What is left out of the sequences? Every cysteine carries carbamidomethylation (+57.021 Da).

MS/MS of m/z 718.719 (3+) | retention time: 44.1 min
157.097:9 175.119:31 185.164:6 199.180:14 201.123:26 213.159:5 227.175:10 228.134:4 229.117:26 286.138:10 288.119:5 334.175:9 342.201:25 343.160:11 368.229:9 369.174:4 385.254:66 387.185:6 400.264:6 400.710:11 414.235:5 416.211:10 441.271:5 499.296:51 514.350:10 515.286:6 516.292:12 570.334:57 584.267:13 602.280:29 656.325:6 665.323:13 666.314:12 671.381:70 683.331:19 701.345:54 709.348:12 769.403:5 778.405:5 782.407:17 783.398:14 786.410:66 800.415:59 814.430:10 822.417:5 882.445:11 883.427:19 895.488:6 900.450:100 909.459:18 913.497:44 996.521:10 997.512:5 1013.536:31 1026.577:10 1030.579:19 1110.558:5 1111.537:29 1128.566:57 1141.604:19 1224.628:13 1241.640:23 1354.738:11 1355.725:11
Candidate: VGETSQVVIIDLNDTANPIR
Conf.: 0.99
Mods: none | Molecular formula: C92H156N26O33 | Calculated monoisotopic mass: 2153.1328 Da | Explained intensity: 86% | Backbone bonds with an ion: 16 of 19 | Protein: Clathrin heavy chain (NEZAVI_LOCUS4860, A0A9P0EG13) | Measured neutral mass: 2153.135 Da | Stretches of unproven order: V1-G2, S5-Q6, P18-I19
Fragment assignments: 175.119: y1, 385.254: y3, 499.296: y4, 570.334: y5, 671.381: y6, 786.410: y7, 900.450: y8, 1013.536: y9, 1128.566: y10, 1241.640: y11, 1354.738: y12, 157.097: b2, 286.138: b3, 387.185: b4, 602.280: b6, 701.345: b7, 800.415: b8, 913.497: b9, 1026.577: b10, 1141.604: b11, 368.229: y3-NH3, 882.445: y8-H2O, 883.427: y8-NH3, 996.521: y9-NH3, 1110.558: y10-H2O, 1111.537: y10-NH3, 1224.628: y11-NH3, 369.174: b4-H2O, 584.267: b6-H2O, 683.331: b7-H2O, 782.407: b8-H2O, 895.488: b9-H2O, 185.164: internal-VI-CO, 199.180: internal-II-CO, 201.123: internal-ID-CO, 213.159: internal-VI, 227.175: internal-II, 228.134: internal-QV, 229.117: internal-ID, 288.119: internal-GET, 342.201: internal-IID, 343.160: internal-DLN, 414.235: internal-SQVV, 416.211: internal-TSQV, 441.271: internal-VIID

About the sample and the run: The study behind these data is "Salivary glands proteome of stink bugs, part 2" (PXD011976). Source species: Nezara viridula. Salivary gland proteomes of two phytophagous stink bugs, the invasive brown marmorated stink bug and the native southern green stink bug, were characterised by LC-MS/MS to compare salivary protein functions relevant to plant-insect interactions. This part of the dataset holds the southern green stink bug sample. Sample details: material: salivary glands; sex and stage: mature female; extract: soluble protein extract, trypsin digest. Proteins were digested with trypsin. The mass spectrometer was Q Exactive Plus.